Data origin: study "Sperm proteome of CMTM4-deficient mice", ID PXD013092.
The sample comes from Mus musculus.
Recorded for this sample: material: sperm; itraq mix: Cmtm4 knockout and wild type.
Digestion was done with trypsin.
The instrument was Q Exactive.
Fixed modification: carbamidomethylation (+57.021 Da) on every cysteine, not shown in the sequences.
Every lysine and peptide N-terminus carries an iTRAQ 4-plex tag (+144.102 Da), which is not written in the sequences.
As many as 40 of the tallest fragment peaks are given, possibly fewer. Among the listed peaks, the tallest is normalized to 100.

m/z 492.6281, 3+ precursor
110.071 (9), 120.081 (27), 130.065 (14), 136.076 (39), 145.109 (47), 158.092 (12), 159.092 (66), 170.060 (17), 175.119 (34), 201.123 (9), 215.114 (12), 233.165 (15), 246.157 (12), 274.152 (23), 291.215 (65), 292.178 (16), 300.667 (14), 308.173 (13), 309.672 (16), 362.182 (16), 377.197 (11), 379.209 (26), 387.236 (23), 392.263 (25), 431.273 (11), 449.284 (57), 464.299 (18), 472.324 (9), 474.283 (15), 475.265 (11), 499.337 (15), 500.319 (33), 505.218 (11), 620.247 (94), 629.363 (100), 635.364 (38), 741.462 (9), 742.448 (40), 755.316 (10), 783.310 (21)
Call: ELLELVWGTK
Match confidence: confident
Modified residues: only the fixed ones | Calculated mass: 1474.8639 Da | Cleavages seen: 9 of 9 | Precursor neutral mass: 1474.862 Da | Residues the ladder does not order: none
Peak identities:
110.071 9 unassigned
120.081 27 unassigned
130.065 14 unassigned
136.076 39 unassigned
145.109 47 intact tag
158.092 12 unassigned
159.092 66 immonium W
170.060 17 unassigned
175.119 34 unassigned
201.123 9 unassigned
215.114 12 unassigned
233.165 15 unassigned
246.157 12 a1
274.152 23 b1
291.215 65 y1
292.178 16 unassigned
300.667 14 unassigned
308.173 13 unassigned
309.672 16 y4-NH3²⁺
362.182 16 unassigned
377.197 11 unassigned
379.209 26 unassigned
387.236 23 b2
392.263 25 y2
431.273 11 y3-H2O
449.284 57 y3
464.299 18 unassigned
472.324 9 a3
474.283 15 unassigned
475.265 11 unassigned
499.337 15 unassigned
500.319 33 b3
505.218 11 unassigned
620.247 94 unassigned
629.363 100 b4
635.364 38 y4
741.462 9 unassigned
742.448 40 b5
755.316 10 unassigned
783.310 21 unassigned